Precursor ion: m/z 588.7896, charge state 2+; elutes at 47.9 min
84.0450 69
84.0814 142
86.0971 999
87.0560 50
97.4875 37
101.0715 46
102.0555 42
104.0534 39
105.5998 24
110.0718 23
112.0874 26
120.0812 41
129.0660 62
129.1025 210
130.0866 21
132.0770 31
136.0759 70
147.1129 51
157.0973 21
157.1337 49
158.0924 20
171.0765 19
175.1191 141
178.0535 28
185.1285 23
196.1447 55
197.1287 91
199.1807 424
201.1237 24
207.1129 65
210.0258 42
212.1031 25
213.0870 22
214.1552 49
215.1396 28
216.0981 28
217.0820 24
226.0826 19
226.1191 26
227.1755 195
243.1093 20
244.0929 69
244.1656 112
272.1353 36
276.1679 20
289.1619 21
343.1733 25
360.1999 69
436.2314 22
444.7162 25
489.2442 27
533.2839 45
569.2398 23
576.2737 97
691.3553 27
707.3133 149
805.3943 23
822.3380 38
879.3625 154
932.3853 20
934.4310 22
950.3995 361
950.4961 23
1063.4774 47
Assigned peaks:
* 175.1191 = y1 +R
* 289.1619 = y2 +N
* 360.1999 = y3 +A
* 489.2442 = y4 +E
* 576.2737 = y5 +S
* 707.3133 = y6 +M
* 822.3380 = y7 +D
* 879.3625 = y8 +G
* 950.3995 = y9 +A
* 1063.4774 = y10 +L
* 227.1755 = b2 +IL
* 158.0924 = y1-NH3
* 272.1353 = y2-NH3
* 343.1733 = y3-NH3
* 932.3853 = y9-H2O
* 199.1807 = a2
* 101.0715 = int AG-CO
* 129.0660 = int AG
* 157.1337 = int LA-CO
* 185.1285 = int LA
* 217.0820 = int SE
* 244.0929 = int AGD
* 84.0450 = immonium E-H2O
* 86.0971 = immonium L/I
* 87.0560 = immonium N
* 102.0555 = immonium E
* 104.0534 = immonium M
* 112.0874 = immonium R-NH3
Sequence: ILAGDMSEANR
Est. probability: 99%
Modified residues: none
Error: +3.5 ppm
Intensity explained: 68%
Backbone bonds with an ion: 10 of 10
Neutral mass: 1175.565 Da
Order not fixed by the main ion series: none

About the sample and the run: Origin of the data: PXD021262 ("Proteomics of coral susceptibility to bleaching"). Peptides were generated by digestion with trypsin. The mass spectrometer used was Q Exactive, with HCD as the fragmentation method.